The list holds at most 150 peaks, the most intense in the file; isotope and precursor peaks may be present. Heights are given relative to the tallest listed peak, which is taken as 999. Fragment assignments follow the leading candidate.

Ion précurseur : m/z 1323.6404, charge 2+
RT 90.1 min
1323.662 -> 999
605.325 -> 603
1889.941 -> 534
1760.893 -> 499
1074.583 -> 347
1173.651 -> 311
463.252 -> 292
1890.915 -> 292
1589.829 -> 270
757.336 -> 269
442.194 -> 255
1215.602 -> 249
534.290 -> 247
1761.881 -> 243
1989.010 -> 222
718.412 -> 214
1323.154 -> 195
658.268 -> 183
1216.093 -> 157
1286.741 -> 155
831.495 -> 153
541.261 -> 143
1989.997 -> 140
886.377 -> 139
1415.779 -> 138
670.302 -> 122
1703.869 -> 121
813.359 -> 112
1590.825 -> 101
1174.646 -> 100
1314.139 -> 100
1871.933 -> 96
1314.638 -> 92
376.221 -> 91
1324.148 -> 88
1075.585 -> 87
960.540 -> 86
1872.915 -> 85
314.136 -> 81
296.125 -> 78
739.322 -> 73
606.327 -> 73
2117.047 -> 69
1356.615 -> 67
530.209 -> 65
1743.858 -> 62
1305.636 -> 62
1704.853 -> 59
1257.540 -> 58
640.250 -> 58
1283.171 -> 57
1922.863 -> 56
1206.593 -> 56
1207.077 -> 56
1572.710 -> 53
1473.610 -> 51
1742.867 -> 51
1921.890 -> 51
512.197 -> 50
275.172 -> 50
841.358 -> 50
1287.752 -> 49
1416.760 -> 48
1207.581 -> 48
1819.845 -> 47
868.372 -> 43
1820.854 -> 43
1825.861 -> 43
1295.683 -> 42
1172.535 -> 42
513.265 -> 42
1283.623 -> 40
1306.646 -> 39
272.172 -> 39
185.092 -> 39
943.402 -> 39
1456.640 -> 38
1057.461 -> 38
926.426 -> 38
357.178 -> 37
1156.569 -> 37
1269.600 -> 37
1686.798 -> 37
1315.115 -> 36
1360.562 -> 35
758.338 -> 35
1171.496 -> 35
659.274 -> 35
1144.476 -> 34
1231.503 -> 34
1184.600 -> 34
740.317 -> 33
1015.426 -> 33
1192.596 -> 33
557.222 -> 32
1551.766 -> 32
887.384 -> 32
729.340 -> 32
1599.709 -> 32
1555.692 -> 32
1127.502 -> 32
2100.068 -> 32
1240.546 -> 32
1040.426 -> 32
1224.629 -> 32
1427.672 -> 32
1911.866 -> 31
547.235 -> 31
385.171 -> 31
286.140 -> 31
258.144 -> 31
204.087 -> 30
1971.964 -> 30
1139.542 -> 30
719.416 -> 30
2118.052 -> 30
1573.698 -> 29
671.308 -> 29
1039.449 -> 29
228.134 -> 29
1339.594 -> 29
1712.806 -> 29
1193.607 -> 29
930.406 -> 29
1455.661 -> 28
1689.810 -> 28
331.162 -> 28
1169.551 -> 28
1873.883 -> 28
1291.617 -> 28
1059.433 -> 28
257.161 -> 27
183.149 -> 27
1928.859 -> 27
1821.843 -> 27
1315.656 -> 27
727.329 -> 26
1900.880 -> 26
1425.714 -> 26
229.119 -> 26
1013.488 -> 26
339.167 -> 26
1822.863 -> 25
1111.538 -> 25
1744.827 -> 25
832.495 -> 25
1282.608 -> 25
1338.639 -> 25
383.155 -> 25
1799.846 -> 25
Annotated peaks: 275.172 -> y2, 376.221 -> y3, 463.252 -> y4, 534.290 -> y5, 605.325 -> y6, 718.412 -> y7, 831.495 -> y8, 960.540 -> y9, 1074.583 -> y10, 1173.651 -> y11, 1286.741 -> y12, 1415.779 -> y13, 1589.829 -> y14, 1703.869 -> y15, 1760.893 -> y16, 1889.941 -> y17, 1989.010 -> y18, 2117.047 -> y19, 1215.602 -> y22²⁺, 314.136 -> b3, 530.209 -> b5, 658.268 -> b6, 757.336 -> b7, 886.377 -> b8, 943.402 -> b9, 1057.461 -> b10, 1231.503 -> b11, 1473.610 -> b13, 1572.710 -> b14, 1928.859 -> b17, 257.161 -> y2-H2O, 258.144 -> y2-NH3, 1742.867 -> y16-H2O, 1743.858 -> y16-NH3, 1871.933 -> y17-H2O, 1971.964 -> y18-NH3, 1206.593 -> y22-H2O²⁺, 1207.077 -> y22-NH3²⁺, 296.125 -> b3-H2O, 383.155 -> b4-H2O, 512.197 -> b5-H2O, 640.250 -> b6-H2O, 739.322 -> b7-H2O, 868.372 -> b8-H2O, 1039.449 -> b10-H2O, 1040.426 -> b10-NH3, 286.140 -> a3, 729.340 -> a7, 1315.115 -> prec-NH3²⁺, 185.092 -> internal-PS, 228.134 -> internal-QV, 229.119 -> internal-VE, 331.162 -> internal-AAST, 339.167 -> internal-EQV-H2O, 357.178 -> internal-EQV, 442.194 -> internal-PSEQ, 541.261 -> internal-PSEQV, 670.302 -> internal-PSEQVE, 606.327 -> y6 13C, 659.274 -> b6 13C, 671.308 -> internal-PSEQVE 13C, 719.416 -> y7 13C, 758.338 -> b7 13C, 832.495 -> y8 13C, 887.384 -> b8 13C, 1075.585 -> y10 13C, 1174.646 -> y11 13C, 1207.581 -> y22-NH3²⁺ 13C, 1287.752 -> y12 13C, 1590.825 -> y14 13C, 1761.881 -> y16 13C, 1989.997 -> y18 13C, 2118.052 -> y19 13C
What it could be:
1. TDPSEQVEGNC(+71.04)EIVNELIAASTQK	fairly confident, 90%
Modified residues: propionamide on C11 | Calculated mass: 2645.2490 Da | Error: +6.5 ppm | Intensity explained: 65% | Cleavages seen: 20 of 23 | Order taken from the database: T1-D2, S4-E5, Q23-K24

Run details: The material is from Homo sapiens. Sample details: material: anti-Flag immunoprecipitate from whole-cell lysate; extract: Flag affinity pull-down, SDS-PAGE gel bands. The protease here was trypsin. MS/MS on Q Exactive HF, fragmentation by HCD.